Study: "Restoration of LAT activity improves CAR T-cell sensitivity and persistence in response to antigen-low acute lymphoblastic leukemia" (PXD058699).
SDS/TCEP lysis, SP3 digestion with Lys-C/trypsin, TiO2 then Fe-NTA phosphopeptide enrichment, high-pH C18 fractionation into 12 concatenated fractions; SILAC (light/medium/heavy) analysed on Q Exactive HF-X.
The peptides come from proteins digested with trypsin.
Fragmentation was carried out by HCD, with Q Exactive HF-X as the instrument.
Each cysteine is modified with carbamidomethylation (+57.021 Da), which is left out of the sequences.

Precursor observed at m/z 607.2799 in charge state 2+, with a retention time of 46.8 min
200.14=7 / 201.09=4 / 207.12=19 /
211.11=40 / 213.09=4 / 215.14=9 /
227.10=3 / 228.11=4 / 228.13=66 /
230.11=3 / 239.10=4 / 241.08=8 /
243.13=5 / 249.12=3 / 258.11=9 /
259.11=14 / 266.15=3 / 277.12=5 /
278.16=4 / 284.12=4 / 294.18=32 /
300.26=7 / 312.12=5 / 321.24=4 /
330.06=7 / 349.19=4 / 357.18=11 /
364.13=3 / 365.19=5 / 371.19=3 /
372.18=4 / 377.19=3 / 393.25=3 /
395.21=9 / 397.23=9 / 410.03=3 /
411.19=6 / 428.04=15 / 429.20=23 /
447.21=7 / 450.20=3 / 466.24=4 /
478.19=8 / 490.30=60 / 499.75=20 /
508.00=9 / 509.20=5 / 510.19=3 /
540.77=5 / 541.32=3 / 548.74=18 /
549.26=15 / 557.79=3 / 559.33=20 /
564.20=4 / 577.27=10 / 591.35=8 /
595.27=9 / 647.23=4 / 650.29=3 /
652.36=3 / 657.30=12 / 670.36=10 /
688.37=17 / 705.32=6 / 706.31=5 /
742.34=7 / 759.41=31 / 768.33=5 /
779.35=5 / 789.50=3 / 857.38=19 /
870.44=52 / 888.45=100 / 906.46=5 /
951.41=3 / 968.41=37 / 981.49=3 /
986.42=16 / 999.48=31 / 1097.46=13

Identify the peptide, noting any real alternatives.
VQEAES(+79.97)PVFK (0.99)

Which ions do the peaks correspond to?
200.14,a2
201.09,EA internal
211.11,b2-NH3
228.13,b2
230.11,QE-CO internal
258.11,QE internal
294.18,y2
357.18,b3
364.13,S(+79.97)PV internal
393.25,y3
411.19,b4-NH3
490.30,y4
548.74,y9-H2O++
559.33,y5-H3PO4
657.30,y5
688.37,y6-H3PO4
759.41,y7-H3PO4
768.33,y6-H2O
857.38,y7
888.45,y8-H3PO4
968.41,y8-H2O
986.42,y8
1097.46,y9-NH3